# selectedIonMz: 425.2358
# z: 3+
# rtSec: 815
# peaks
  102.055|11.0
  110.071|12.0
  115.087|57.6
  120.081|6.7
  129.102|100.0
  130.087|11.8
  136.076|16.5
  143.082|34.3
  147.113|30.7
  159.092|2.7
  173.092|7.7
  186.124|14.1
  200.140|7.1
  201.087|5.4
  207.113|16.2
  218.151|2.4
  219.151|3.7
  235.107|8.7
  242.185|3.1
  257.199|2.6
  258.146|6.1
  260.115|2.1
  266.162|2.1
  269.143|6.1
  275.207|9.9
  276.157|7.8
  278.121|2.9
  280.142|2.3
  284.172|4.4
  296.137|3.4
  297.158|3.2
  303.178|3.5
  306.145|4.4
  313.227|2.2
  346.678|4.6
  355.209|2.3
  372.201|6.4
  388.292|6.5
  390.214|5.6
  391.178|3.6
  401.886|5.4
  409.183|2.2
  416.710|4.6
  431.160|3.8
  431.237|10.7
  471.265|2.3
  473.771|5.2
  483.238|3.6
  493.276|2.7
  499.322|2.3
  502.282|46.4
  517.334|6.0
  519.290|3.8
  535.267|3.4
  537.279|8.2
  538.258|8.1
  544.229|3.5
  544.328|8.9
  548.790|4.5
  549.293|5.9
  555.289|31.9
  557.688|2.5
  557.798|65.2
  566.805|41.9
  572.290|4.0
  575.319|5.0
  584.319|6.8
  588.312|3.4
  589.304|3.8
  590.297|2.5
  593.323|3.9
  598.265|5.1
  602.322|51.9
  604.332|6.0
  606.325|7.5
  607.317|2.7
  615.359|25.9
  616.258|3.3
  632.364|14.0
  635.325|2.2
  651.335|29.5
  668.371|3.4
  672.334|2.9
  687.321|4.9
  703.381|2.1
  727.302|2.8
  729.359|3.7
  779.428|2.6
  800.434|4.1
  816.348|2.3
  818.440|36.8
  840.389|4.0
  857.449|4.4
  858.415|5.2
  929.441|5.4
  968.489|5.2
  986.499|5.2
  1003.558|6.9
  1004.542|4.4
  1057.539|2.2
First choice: KLNYSIEAAHK - 99%
Molecular formula: C57H92N16O17
Calculated mass: 1272.6826 Da
Precursor error: +2.3 ppm
Share of listed intensity explained: 27%
Backbone bonds with an ion: 7 of 10
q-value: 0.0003
From protein: Phenylalanine 4-monooxygenase (Celly_0690, F0RBQ8)
Position in protein: 253-263
Protein's organism: Cellulophaga lytica
Precursor neutral mass: 1272.686 Da
Interpreted peaks:
129.102 y(1)-H2O
555.289 y(5)
147.113 y(1)
136.076 immonium Y
110.071 immonium H
130.087 y(1)-NH3
102.055 immonium E
537.279 y(5)-H2O
538.258 y(5)-NH3
606.325 b(5)
269.143 y(5)-H2O^2
284.172 y(2)
589.304 b(5)-NH3
519.290 b(4)
588.312 b(5)-H2O
668.371 y(6)
242.185 b(2)
355.209 y(3)
266.162 y(2)-H2O
Another precursor seems to contribute: AYAIQAGR (2+), giving b(2) 235.107, y(3) 303.178, b(3) 306.145, y(4) 431.237, y(6) 615.359

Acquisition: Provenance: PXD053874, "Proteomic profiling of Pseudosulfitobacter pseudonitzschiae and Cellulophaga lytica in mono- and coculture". The study covers Cellulophaga lytica and Pseudosulfitobacter pseudonitzschiae. Conditions of this sample: material: cells from agar colonies; medium: RMAR agar (1.2% agar). Peptides were generated by digestion with trypsin. The measurements used Orbitrap Exploris 480 as the mass spectrometer and HCD for fragmentation.